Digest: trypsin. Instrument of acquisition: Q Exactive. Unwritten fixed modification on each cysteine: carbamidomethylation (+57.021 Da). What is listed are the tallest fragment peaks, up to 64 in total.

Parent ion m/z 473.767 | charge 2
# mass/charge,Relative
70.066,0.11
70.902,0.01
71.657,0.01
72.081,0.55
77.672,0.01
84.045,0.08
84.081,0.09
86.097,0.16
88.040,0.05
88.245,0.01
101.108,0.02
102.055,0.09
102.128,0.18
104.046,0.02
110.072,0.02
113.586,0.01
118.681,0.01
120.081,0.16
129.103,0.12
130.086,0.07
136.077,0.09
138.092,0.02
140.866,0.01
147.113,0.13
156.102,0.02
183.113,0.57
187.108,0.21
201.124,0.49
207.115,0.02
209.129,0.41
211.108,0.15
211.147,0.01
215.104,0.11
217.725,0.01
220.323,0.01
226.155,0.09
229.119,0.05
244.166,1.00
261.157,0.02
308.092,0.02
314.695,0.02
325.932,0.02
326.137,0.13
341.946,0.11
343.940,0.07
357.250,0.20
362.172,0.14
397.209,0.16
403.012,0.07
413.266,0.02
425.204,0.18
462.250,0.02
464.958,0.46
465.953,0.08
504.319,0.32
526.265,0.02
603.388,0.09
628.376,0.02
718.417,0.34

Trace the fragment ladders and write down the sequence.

The precursor appears at m/z 473.767 with charge 2+; its neutral mass is 945.519 Da.

Stepping through the y ions from the C-terminus, beginning from water plus a proton (19.018):
y1 147.113: +128.095 = K
y2 244.166: +97.053 = P
y3 357.250: +113.084 = L/I
y4 504.319: +147.069 = F
y5 603.388: +99.069 = V
y6 718.417: +115.029 = D
From the last y ion up to MH+: 228.11 = a gap, perhaps D + L/I, or E + V, or M + P

These steps get as far as [228.11]DVFLPK, leaving the gaps open. L = Leu or Ile.

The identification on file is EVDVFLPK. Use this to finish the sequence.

EV accounts for the 228.11 gap (calc. 228.111).
Peptide mass: 945.517 Da (calculated).

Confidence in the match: 0.99
Ions assigned: P immonium at 70.07; V immonium at 72.08; E-H2O immonium at 84.05; K-NH3 immonium at 84.08; L/I immonium at 86.10; D immonium at 88.04; K immonium at 101.11; a(1) at 102.06; F immonium at 120.08; y(1)-H2O at 129.10; y(1)-NH3 at 130.09; y(1) at 147.11; VD-CO internal at 187.11; a(2) at 201.12; b(2)-H2O at 211.11; VD internal at 215.10; y(2)-H2O at 226.16; b(2) at 229.12; y(2) at 244.17; b(3)-H2O at 326.14; y(3) at 357.25; DVF internal at 362.17; b(4)-H2O at 425.20; y(4) at 504.32; y(5) at 603.39; y(6) at 718.42